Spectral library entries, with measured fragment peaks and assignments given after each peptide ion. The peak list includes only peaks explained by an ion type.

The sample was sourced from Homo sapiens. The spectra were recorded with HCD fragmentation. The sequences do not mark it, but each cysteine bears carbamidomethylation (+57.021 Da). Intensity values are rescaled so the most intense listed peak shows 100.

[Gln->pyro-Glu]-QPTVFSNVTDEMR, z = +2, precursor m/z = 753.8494
101.072 12 Q immonium
102.056 5 E immonium
104.053 5 M immonium
120.081 41 F immonium
158.092 5 y1-NH3
173.129 95 internal TV-CO
175.120 28 y1
181.098 5 a2
183.113 10 internal TV-H2O
201.123 32 internal TV
209.091 17 b2
235.108 5 internal FS
282.145 19 a3
292.130 4 b3-H2O
306.160 25 y2
310.140 45 b3
381.213 77 a4
391.198 34 b4-H2O
409.208 76 b4
435.202 22 y3
550.231 12 y4
556.275 14 b5
643.310 3 b6
651.276 49 y5
750.343 20 y6
856.412 11 b8
864.389 26 y7
934.392 3 y8-NH3
951.421 100 y8
1081.451 9 y9-NH3
1098.491 89 y9
Reliability: 0.99

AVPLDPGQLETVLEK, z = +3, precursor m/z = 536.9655
129.102 8 y1-H2O
130.086 6 y1-NH3
143.118 85 a2
147.113 14 y1
155.081 3 internal PG
171.113 31 b2
173.128 3 internal TV-CO
183.149 39 internal PL-CO
186.087 2 internal GQ
197.129 8 internal VP
201.123 5 internal TV
211.144 16 internal PL
213.087 6 internal DP
215.139 8 internal LE-CO
243.133 15 internal LE
258.145 13 y2-H2O
270.106 2 internal DPG
276.155 22 y2
283.140 28 internal PGQ
312.153 6 internal ETV-H2O
326.171 100 internal PLD
330.164 5 internal ETV
389.239 39 y3
396.224 9 internal PGQL
398.166 10 internal DPGQ
407.238 7 y7-H2O++
416.246 3 y7++
423.222 10 internal PLDP
425.239 9 internal VPLD
443.251 11 internal LETV
471.269 3 y8-H2O++
480.244 47 internal PLDPG
488.306 16 y4
525.265 2 internal PGQLE
548.796 2 y10-NH3++
557.310 15 y10++
589.355 65 y5
608.303 92 internal PLDPGQ
614.825 6 y11++
700.388 21 y6-H2O
718.397 85 y6
719.889 15 y13++
778.403 5 b8
813.466 5 y7-H2O
831.479 64 y7
942.515 5 y8-NH3
959.546 6 y8
999.529 2 y9-NH3
1016.564 11 y9
1095.597 2 y10-H2O
1096.596 7 y10-NH3
1113.614 55 y10
1228.638 19 y11
1341.724 2 y12
Reliability: 0.99

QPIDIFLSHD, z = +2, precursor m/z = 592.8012
110.071 51 H immonium
120.081 6 F immonium
183.113 4 internal LS-H2O
197.103 5 internal SH-CO
201.123 16 internal LS
208.108 28 b2-H2O
209.092 31 b2-NH3
225.098 23 internal SH
229.118 25 internal ID
233.165 2 internal IF-CO
253.093 9 y2-H2O
261.160 2 internal IF
271.103 70 y2
322.176 8 b3-NH3
338.182 5 internal LSH
339.203 2 b3
340.125 9 y3-H2O
342.202 2 internal IDI
358.135 60 y3
376.187 4 internal DIF
436.219 16 b4-H2O
437.202 79 b4-NH3
439.257 2 internal PIDI
453.209 2 y4-H2O
471.220 29 y4
485.248 7 internal FLSH
489.269 4 internal IDIF
517.275 5 b9-H2O++
517.774 6 b9-NH3++
526.283 9 b9++
549.303 8 b5-H2O
550.288 9 b5-NH3
583.795 100 parent-H2O++
600.279 3 y5-H2O
618.287 78 y5
696.370 17 b6-H2O
713.362 5 y6-H2O
731.372 26 y6
809.456 18 b7-H2O
828.391 5 y7-H2O
846.397 32 y7
896.487 38 b8-H2O
941.477 1 y8-H2O
959.477 17 y8
Reliability: 0.99